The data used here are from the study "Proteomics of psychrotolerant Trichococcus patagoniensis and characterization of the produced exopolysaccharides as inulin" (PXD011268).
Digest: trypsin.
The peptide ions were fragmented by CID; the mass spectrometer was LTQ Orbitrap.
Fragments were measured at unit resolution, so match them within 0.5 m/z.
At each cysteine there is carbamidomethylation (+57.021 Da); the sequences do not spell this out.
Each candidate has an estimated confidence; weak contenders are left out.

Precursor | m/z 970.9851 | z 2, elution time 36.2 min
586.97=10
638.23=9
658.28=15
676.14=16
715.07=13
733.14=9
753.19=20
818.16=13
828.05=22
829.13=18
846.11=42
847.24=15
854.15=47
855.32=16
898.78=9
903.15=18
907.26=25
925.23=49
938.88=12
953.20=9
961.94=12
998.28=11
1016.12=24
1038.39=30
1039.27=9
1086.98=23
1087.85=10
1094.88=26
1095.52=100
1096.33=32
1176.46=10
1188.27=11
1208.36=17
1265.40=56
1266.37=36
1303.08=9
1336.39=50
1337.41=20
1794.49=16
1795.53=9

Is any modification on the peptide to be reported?
Yes, the following: oxidation on M16.

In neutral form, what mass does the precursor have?
Take the m/z, subtract 1.00728, multiply what remains by 2, and you get 1939.956 Da.

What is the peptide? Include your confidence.
MMATGIAGIGLATDSM(ox)SAVK (very high, 99%)

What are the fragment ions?
1095.52 -> y11, 1265.40 -> y13, 1336.39 -> y14, 925.23 -> y9, 854.15 -> y8, 846.11 -> b9, 1266.37 -> y13 isotope, 1096.33 -> y11 isotope, 1038.39 -> y10, 907.26 -> y9-H2O, 1016.12 -> b11, 828.05 -> b9-H2O, 753.19 -> y7, 1337.41 -> y14 isotope, 903.15 -> b10, 1208.36 -> y12, 855.32 -> y8 isotope, 676.14 -> b7, 1794.49 -> b19, 847.24 -> b9 isotope, 715.07 -> b8-H2O, 818.16 -> a9, 961.94 -> parent-H2O²⁺, 1188.27 -> b13, 998.28 -> b11-H2O, 586.97 -> b6-H2O, 1795.53 -> b19 isotope, 638.23 -> y6, 1039.27 -> y10 isotope, 733.14 -> b8

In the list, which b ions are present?
b7, b8, b9, b10, b11, b13 and b19.

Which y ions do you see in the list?
y6, y7, y8, y9, y10, y11, y12, y13 and y14.